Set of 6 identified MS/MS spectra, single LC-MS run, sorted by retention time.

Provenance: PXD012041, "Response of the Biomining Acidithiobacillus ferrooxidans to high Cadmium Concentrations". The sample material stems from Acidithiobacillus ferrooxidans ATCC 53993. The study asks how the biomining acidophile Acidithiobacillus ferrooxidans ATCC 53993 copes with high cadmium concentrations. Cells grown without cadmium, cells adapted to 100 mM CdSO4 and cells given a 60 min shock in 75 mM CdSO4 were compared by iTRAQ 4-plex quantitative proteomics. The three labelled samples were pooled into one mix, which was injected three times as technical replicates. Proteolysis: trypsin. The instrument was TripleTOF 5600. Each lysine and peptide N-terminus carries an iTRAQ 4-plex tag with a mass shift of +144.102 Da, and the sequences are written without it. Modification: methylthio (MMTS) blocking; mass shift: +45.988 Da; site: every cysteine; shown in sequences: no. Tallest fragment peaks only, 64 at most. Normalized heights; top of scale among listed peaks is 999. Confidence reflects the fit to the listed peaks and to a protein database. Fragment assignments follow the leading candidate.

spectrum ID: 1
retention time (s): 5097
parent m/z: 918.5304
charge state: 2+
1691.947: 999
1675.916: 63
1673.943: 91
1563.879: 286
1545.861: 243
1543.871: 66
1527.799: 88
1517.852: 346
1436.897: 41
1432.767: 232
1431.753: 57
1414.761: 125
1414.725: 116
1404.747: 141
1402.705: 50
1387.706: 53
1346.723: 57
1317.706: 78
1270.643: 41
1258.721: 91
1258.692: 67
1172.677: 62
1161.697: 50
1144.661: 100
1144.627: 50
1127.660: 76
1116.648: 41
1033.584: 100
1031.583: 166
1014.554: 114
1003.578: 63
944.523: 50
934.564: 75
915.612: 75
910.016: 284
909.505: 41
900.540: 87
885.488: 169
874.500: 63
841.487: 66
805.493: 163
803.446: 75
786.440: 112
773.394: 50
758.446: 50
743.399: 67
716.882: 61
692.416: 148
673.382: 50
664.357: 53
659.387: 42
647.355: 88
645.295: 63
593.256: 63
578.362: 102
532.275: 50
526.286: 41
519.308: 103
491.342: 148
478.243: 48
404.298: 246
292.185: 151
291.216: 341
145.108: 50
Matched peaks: y(1) (291.22); y(2) (404.30); y(4) (578.36); y(5) (692.42); y(6) (805.49); y(8) (1033.58); y(10)++ (659.39); b(3) (519.31); b(4) (647.36); b(7) (1031.58); b(8) (1144.66); b(9) (1258.69); b(10)++ (673.38); b(11) (1432.77); b(11)++ (716.88); b(12) (1545.86); y(9)-NH3 (1172.68); b(5)-NH3 (786.44); b(7)-NH3 (1014.55); b(10)-H2O++ (664.36); b(11)-H2O (1414.76); a(7) (1003.58); a(12) (1517.85); prec-NH3++ (910.02); whole tag (145.11)
Peptide: FLNQRVEINSSIK
Assignment confidence: 99%
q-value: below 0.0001

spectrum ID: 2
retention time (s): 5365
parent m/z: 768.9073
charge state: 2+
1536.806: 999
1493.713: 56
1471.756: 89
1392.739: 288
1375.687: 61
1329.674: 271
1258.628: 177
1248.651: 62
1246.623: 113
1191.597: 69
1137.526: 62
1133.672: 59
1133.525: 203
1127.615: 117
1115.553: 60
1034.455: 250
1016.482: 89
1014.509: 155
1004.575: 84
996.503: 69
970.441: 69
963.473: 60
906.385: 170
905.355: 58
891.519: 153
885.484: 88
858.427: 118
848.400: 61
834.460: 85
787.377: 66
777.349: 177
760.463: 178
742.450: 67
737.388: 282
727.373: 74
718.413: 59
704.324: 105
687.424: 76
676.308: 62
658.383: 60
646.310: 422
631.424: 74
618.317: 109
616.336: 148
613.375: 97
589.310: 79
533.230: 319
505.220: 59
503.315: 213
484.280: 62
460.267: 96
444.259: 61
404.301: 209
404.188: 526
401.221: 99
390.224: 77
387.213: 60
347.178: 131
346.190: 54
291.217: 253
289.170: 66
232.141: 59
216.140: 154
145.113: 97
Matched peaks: y(1) (291.22); y(2) (404.30); y(4) (631.42); y(5) (760.46); y(6) (891.52); y(7) (1004.58); y(9) (1248.65); b(3) (404.19); b(4) (533.23); b(5) (646.31); b(6) (777.35); b(7) (906.39); b(8) (1034.46); b(9) (1133.53); b(10) (1246.62); y(5)-H2O (742.45); a(5) (618.32); prec (1536.81)
Peptide: GSDEIMEQVLK
Assignment confidence: 99%
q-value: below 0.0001

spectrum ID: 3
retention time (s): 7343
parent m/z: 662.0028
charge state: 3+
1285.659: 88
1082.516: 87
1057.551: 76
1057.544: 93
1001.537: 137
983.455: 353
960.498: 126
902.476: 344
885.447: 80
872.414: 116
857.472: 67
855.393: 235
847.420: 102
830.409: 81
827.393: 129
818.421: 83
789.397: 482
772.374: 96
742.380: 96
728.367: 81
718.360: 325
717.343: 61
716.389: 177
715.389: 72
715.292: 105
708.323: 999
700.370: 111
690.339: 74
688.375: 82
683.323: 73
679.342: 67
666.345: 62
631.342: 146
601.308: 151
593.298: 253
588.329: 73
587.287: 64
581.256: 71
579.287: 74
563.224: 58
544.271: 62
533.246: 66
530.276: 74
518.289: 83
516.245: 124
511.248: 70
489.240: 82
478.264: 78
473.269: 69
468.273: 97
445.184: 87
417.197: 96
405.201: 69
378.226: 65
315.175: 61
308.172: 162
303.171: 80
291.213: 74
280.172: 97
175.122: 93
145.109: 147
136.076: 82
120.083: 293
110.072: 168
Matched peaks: y(1) (175.12); y(4) (468.27); y(5) (631.34); y(6) (718.36); y(7) (789.40); y(8) (902.48); y(9) (1001.54); b(1) (308.17); b(4) (593.30); b(5) (708.32); b(6) (855.39); b(7) (983.46); b(8) (1082.52); y(7)-NH3 (772.37); y(8)-NH3 (885.45); y(15)-NH3++ (830.41); internal SYGH (445.18); imm. H (110.07); imm. F (120.08); imm. Y (136.08); whole tag (145.11)
Peptide: YLGDDFQVLASYGHVR
Assignment confidence: 99%
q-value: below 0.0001

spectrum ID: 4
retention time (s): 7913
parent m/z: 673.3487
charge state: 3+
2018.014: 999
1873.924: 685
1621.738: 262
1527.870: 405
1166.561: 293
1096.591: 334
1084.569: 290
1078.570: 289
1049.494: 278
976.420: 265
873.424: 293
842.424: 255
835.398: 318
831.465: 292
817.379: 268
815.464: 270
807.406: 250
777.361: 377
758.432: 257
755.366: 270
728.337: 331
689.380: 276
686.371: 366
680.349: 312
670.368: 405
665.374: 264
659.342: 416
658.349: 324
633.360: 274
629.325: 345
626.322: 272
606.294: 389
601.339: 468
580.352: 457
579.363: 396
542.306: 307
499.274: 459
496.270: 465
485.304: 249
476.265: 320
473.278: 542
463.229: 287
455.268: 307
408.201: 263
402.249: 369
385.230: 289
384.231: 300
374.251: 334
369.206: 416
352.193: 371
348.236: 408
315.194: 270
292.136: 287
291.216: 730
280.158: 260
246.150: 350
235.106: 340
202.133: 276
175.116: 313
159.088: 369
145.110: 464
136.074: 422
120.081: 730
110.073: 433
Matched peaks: y(1) (175.12); y(5) (579.36); y(8)++ (499.27); b(1) (202.13); b(3) (402.25); b(4) (473.28); b(5) (601.34); y(3)-NH3 (352.19); y(10)-NH3 (1166.56); b(3)-H2O (384.23); b(4)-H2O (455.27); b(6)-H2O (670.37); a(3) (374.25); imm. F (120.08); whole tag (145.11)
Peptide: GLSAQSFADCLRPLPPR
Assignment confidence: 90%
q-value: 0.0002

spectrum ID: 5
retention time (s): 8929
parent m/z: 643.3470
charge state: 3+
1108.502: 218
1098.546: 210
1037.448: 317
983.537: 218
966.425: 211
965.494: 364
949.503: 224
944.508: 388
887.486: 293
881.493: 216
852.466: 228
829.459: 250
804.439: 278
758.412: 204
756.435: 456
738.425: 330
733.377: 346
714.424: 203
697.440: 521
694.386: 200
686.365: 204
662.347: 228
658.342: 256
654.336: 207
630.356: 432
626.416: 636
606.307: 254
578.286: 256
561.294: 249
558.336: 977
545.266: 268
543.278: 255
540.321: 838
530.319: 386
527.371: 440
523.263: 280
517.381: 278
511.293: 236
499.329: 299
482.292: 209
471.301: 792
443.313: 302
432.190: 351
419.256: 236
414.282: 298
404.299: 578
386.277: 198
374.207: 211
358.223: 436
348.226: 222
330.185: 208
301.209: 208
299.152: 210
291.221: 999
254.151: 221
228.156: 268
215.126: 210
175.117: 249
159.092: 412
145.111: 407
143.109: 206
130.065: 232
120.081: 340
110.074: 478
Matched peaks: y(6) (561.29); b(2) (358.22); b(3) (471.30); b(4) (558.34); b(6) (756.44); b(7) (887.49); b(8) (944.51); y(6)-H2O (543.28); b(4)-H2O (540.32); b(6)-H2O (738.43); a(3) (443.31); internal PGV (254.15); whole tag (145.11)
Peptide: VNLSPTMGPGVAVDLSGLG
Assignment confidence: 90%
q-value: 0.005

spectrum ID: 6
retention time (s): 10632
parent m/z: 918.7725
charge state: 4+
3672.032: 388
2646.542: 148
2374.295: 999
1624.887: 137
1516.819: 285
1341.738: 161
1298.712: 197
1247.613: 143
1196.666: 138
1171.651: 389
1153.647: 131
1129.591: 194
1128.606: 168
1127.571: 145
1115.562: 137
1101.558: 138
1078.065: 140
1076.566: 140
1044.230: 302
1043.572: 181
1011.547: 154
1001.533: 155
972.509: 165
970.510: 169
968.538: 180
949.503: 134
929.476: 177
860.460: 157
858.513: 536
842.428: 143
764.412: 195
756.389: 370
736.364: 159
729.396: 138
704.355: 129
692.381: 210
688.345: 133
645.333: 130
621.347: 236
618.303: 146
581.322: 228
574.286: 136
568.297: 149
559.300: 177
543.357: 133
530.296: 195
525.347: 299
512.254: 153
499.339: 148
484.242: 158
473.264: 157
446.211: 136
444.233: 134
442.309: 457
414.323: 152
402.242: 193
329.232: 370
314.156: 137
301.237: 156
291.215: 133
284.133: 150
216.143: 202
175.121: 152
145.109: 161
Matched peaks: y(1) (175.12); y(3) (402.24); y(7) (858.51); y(10) (1171.65); y(21) (2374.30); y(22) (2646.54); y(25)+++ (968.54); y(26)++ (1516.82); y(26)+++ (1011.55); b(1) (216.14); b(2) (329.23); b(3) (442.31); b(4) (543.36); b(14) (1624.89); y(10)-H2O (1153.65); b(4)-H2O (525.35); b(23)-NH3++ (1341.74); a(2) (301.24); a(3) (414.32); prec (3672.03); internal PEGAEK (756.39); whole tag (145.11)
Peptide: ALLTPEGAEKPAGTIFYLAIRPTDFIPVVQR
Assignment confidence: 90%
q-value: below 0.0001